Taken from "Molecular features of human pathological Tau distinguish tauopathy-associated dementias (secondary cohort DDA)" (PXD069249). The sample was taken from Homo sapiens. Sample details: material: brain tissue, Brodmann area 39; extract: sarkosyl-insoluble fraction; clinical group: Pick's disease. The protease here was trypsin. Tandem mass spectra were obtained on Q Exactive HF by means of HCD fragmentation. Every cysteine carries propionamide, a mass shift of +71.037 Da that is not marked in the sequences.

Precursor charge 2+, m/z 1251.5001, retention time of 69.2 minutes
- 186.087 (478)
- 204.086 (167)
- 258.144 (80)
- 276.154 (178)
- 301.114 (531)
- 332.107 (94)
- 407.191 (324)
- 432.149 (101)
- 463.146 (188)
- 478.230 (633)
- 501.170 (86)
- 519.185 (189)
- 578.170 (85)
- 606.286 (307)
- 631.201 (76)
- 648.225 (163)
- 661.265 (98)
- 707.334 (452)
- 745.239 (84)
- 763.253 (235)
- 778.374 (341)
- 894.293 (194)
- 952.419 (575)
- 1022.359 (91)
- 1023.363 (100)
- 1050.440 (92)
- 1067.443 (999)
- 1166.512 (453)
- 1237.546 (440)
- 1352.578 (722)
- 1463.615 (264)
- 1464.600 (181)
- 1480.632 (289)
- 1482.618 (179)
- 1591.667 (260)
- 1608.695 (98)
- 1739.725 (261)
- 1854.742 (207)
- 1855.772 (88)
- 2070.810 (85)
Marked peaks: y2 +EK at 276.154; y3 +M at 407.191; y4 +A at 478.230; y5 +Q at 606.286; y6 +T at 707.334; y7 +A at 778.374; y8 +C at 952.419; y9 +D at 1067.443; y10 +V at 1166.512; y11 +A at 1237.546; y12 +D at 1352.578; y13 +Q at 1480.632; y14 +Q at 1608.695; y15 +M at 1739.725; y16 +D at 1854.742; y18 +SE at 2070.810; b2 +NA at 186.087; b3 +D at 301.114; b4 +M at 432.149; b5 +S at 519.185; b6 +E at 648.225; b7 +D at 763.253; b8 +M at 894.293; b9 +Q at 1022.359; y2-H2O at 258.144; y13-NH3 at 1463.615; y14-NH3 at 1591.667; b5-H2O at 501.170; b6-NH3 at 631.201; b7-H2O at 745.239; internal SED at 332.107; internal DMSE at 463.146; b9 iso1 at 1023.363
Possible peptides:
#1 NADMSEDMQQDAVDCATQAMEK (firm)
Monoisotopic mass: 2500.9815 Da | Precursor error: +1.7 ppm | Share of listed intensity explained: 92% | Bond coverage: 19 of 21 | Protein: Dynein light chain 2, cytoplasmic (DYNLL2, Q96FJ2) | Protein positions: 10-31